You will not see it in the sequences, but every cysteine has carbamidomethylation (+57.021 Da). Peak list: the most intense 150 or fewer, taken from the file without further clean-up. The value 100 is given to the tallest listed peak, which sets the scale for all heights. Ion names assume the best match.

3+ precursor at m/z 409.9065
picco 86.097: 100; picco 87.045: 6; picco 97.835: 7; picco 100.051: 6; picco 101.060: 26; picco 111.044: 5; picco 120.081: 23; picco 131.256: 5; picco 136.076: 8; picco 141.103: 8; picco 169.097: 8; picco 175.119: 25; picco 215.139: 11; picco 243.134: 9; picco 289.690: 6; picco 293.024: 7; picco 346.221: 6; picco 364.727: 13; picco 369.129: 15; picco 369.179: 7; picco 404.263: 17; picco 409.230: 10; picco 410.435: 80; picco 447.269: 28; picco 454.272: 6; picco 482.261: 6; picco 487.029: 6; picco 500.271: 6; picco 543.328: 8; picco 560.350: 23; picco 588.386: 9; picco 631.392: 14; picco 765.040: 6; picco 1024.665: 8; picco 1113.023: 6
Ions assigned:
86.097  Imm-L/I
447.269  y3
175.119  y1
560.350  y4
631.392  y5
364.727  y6++
215.139  a2
243.134  b2
169.097  internal-PA
543.328  y4-NH3
141.103  internal-PA-CO
369.179  b4-H2O
500.271  b5
482.261  b5-H2O
346.221  y2
Shortlist:
#1 LEGSLPALTK(carb)R: 0.90
Modifications: carbamylation on K10
Elemental formula: C53H94N16O17
Calculated monoisotopic mass: 1226.6983 Da
Error: -0.5 ppm
Intensity explained: 51%
Bonds covered: 7 of 10
From protein: Glycine cleavage system transcriptional repressor (gcvR, A0A072ZMD9)
Species: Pseudomonas aeruginosa

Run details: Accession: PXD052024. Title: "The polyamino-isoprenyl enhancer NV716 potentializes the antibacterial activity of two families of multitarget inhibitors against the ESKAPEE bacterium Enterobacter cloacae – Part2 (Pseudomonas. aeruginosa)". Biological source: Pseudomonas aeruginosa BWHPSA046. Recorded for this sample: strain: PAO1; material: total cell lysate; extract: streptavidin enrichment of desthiobiotin-clicked proteins. Peptides were produced with trypsin as the protease. The measurements were made on Q Exactive Plus. Processing: isotope clusters collapsed and converted to charge 1; other peaks left as measured.